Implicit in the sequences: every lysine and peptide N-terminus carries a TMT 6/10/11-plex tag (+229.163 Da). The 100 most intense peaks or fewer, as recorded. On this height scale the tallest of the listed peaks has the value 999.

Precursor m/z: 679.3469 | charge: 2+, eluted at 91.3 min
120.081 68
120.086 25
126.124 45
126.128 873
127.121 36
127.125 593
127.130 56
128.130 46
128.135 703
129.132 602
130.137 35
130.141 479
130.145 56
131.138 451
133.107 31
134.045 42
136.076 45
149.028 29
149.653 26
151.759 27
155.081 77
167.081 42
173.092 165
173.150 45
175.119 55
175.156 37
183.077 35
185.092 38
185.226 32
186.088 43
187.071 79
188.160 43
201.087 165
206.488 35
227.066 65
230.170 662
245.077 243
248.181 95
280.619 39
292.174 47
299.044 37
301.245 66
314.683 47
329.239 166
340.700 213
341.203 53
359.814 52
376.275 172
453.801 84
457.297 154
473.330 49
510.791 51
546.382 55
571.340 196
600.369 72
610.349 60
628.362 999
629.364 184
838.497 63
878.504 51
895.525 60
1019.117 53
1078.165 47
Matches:
1. VAGNGPLGEAED, 99%
Modifications: only the fixed ones
Elemental formula: C54[13C]4H93N14[15N]O22
Mass error: +5.0 ppm
Intensity explained: 80%
Bond coverage: 7 of 11
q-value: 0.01
Peptide ends: one end was not made by the enzyme
Fragment ions: 126.12 reporter ion, 126.13 reporter ion, 127.12 reporter ion, 127.13 reporter ion, 127.13 reporter ion, 128.13 reporter ion, 128.14 reporter ion, 129.13 reporter ion, 130.14 reporter ion, 130.14 reporter ion, 130.15 reporter ion, 131.14 reporter ion, 134.05 y1, 155.08 GP internal, 173.09 EA-CO internal, 183.08 EA-H2O internal, 187.07 GE internal, 201.09 EA internal, 230.17 whole tag, 245.08 y2-H2O, 301.25 a1, 329.24 b1, 457.30 b3, 571.34 b4, 600.37 a5, 610.35 b5-H2O, 628.36 b5, 629.36 b5 isotope, 838.50 b7, 895.53 b8

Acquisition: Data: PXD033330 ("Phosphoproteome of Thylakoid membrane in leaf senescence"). Organism of origin: Arabidopsis thaliana. The sample: material: leaf thylakoid membrane; extract: phosphopeptides (Fe3+-NTA IMAC enrichment); fraction: 03. Protease for the digest: trypsin. Spectrometer: Q Exactive.